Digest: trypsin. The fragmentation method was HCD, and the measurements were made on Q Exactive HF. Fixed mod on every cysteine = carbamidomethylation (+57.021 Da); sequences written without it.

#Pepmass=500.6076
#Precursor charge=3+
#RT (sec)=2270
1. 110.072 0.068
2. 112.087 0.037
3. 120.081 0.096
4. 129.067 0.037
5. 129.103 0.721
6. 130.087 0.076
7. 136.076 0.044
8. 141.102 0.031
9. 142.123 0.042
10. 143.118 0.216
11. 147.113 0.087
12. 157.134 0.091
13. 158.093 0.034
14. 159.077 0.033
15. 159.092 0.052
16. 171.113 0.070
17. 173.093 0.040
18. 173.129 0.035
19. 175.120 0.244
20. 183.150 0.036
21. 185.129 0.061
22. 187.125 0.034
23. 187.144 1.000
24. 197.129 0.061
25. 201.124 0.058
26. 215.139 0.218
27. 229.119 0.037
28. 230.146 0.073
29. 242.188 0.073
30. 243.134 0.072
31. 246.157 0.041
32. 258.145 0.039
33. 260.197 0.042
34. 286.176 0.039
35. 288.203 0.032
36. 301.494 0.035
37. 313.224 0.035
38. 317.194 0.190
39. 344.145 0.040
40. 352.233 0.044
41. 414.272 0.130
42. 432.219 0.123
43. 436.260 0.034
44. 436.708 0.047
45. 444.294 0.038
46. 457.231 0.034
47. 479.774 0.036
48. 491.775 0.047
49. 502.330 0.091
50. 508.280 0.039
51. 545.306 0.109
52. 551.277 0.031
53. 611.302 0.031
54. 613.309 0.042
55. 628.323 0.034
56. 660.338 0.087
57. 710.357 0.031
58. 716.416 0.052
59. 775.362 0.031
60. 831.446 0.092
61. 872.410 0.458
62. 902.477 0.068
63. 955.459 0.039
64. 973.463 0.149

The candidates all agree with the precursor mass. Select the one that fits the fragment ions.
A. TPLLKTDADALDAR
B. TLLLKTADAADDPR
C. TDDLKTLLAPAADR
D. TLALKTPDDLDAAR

Which one? D, TLALKTPDDLDAAR.

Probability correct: 0.99
Annotated peaks: 175.120 (y1+), 246.157 (y2+), 317.194 (y3+), 432.219 (y4+), 545.306 (y5+), 660.338 (y6+), 775.362 (y7+), 872.410 (y8+), 436.708 (y8++), 973.463 (y9+), 551.277 (y10++), 215.139 (b2+), 286.176 (b3+), 158.093 (y1-NH3+), 955.459 (y9-H2O+), 197.129 (b2-H2O+), 187.144 (a2+), 157.134 (internal LA-CO), 185.129 (internal LA), 201.124 (internal DL-CO), 229.119 (internal DL), 242.188 (internal LK), 313.224 (internal ALK), 344.145 (internal DDL), 414.272 (internal ALKT), 112.087 (imm. R-NH3)